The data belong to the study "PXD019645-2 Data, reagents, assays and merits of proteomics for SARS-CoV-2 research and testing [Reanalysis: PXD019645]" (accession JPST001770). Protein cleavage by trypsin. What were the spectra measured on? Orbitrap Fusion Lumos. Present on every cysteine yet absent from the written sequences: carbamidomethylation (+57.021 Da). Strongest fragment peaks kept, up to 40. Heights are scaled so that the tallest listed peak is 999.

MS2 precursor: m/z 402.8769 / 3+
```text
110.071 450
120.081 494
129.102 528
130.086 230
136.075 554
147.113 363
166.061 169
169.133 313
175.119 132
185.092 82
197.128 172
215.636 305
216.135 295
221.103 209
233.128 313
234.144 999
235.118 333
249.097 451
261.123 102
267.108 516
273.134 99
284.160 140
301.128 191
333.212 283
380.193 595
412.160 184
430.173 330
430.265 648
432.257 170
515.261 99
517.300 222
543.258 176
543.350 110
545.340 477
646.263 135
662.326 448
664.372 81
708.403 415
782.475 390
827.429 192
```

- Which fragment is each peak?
  110.07  immonium H
120.08  immonium F
129.10  y1-H2O
130.09  y1-NH3
136.08  immonium Y
147.11  y1
169.13  int. PV-CO
185.09  int. SP
197.13  int. PV
215.64  y4(2+)
216.14  y2-H2O
234.14  y2
249.10  int. EH-H2O
267.11  int. EH
273.13  int. HY-CO
284.16  int. SPV
301.13  int. HY
333.21  y3
380.19  b3
412.16  int. EHY-H2O
430.17  int. EHY
430.27  y4
515.26  a4
517.30  y5
543.26  b4
664.37  y6
827.43  y7

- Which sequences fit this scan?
  IEHYFSPVSK
Confidence: 99%

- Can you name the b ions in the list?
  b3 and b4.

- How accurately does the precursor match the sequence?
  Computed m/z 402.8766, giving +0.7 ppm error.

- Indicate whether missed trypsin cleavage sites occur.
  It has none.

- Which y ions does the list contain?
  y1, y2, y3, y4, y5, y6 and y7.